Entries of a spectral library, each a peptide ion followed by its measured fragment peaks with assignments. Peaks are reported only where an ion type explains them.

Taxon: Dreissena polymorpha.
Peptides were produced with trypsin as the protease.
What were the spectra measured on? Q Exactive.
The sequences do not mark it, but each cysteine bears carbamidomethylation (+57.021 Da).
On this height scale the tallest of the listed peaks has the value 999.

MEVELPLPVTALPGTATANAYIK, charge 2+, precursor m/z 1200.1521
169.134 64 PV-CO internal
183.149 91 LP-CO internal
197.128 58 PV internal
211.144 81 LP internal
229.119 123 EV internal
233.096 52 a2
243.134 68 EL internal
261.090 340 b2
298.176 51 PVT internal
342.201 102 VEL internal
358.162 80 EVE internal
360.159 227 b3
369.213 139 PVTA internal
407.268 72 PLPV internal
471.243 85 EVEL internal
482.299 117 PVTAL internal
489.201 267 b4
574.291 77 a5
579.352 95 PLPVTA internal
602.285 100 b5
699.340 124 b6
780.432 62 y7
851.468 56 y8
1089.562 68 y11-NH3
1106.584 999 y11
1219.669 164 y12
1290.710 104 y13
1391.757 159 y14
1587.875 512 y16
1798.018 397 y18
Confidence in the match: secure

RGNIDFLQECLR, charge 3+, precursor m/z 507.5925
120.081 999 Imm-F
175.119 510 y1
288.202 58 y2
328.174 114 b3
441.257 115 b4
556.283 698 b5
577.273 179 y4
703.355 284 b6
705.335 358 y5
Confidence in the match: secure

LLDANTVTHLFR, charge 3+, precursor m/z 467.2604
120.081 96 Imm-F
158.092 53 y1-NH3
159.077 312 DA-CO internal
173.128 829 TV-CO internal
175.119 384 y1
186.088 85 AN internal
187.071 187 DA internal
198.087 52 NT-H2O internal
199.180 840 a2
201.123 307 TV internal
216.098 104 NT internal
227.176 86 b2
229.118 123 LD internal
322.187 173 y2
337.193 83 y5^2
352.195 77 THL internal
435.271 182 y3
572.331 333 y4
578.794 51 y10-NH3^2
587.306 88 y10^2
673.377 999 y5
772.448 378 y6
873.495 339 y7
987.537 124 y8
Confidence in the match: secure

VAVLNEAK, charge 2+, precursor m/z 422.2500
72.081 999 Imm-V
84.045 64 Imm-E-H2O
84.081 241 Imm-K-NH3
86.097 350 Imm-L/I
129.102 462 y1-H2O
130.086 44 y1-NH3
143.118 684 a2
147.113 75 y1
171.113 331 b2
218.149 88 y2
228.135 37 LN internal
244.092 53 NE internal
461.235 95 y4
574.320 142 y5
673.393 90 y6
744.422 57 y7
Confidence in the match: secure

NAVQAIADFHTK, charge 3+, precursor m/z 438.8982
101.071 97 Imm-Q
110.071 509 Imm-H
120.081 402 Imm-F
129.102 385 y1-H2O
130.086 105 y1-NH3
147.113 210 y1
158.092 378 a2
186.087 220 b2
285.156 121 b3
367.207 95 y3-H2O
385.221 136 y3
471.198 94 ADFH internal
532.287 194 y4
647.311 138 y5
650.361 999 b7-H2O
718.352 282 y6
Confidence in the match: secure